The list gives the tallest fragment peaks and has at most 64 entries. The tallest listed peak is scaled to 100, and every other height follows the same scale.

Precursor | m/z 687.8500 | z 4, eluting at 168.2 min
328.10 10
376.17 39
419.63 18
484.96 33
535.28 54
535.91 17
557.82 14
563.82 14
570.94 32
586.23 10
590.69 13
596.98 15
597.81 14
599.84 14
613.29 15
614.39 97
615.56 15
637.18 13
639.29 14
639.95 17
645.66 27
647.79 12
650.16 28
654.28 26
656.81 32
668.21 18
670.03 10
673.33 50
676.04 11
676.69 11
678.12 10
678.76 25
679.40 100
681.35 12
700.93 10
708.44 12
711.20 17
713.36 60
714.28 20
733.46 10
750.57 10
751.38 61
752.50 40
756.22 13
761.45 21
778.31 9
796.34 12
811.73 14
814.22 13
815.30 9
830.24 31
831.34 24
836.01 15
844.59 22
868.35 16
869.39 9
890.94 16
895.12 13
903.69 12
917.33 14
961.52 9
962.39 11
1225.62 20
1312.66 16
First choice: IEDELITFVC(+57.02)ETASATC(+57.02)PVVHK(+229.16), 99%
Chemical formula: C117[13C]4H195N28[15N]O39S2 | Monoisotopic mass: 2747.3713 Da | Mass error: -0.1 ppm | Intensity explained: 39% | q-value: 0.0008 | Neutral mass: 2747.371 Da
Matched peaks:
m/z 376.17: y1
m/z 484.96: y6++
m/z 535.28: y7++
m/z 570.94: y8++
m/z 614.39: y9++
m/z 563.82: y13+++
m/z 679.40: y16+++
m/z 713.36: b6
m/z 814.22: b7
m/z 961.52: b8
m/z 761.45: b13++
m/z 890.94: b16++
m/z 711.20: y4 or y17-H2O+++
m/z 836.01: y13-H2O++ or y20+++
m/z 714.28: b6 isotope
m/z 815.30: b7 isotope

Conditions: The sample analysed here came from Homo sapiens. Enzyme: trypsin. Acquisition details: instrument Orbitrap Fusion, fragmentation CID. Expect fragment mass errors of up to 0.5 m/z.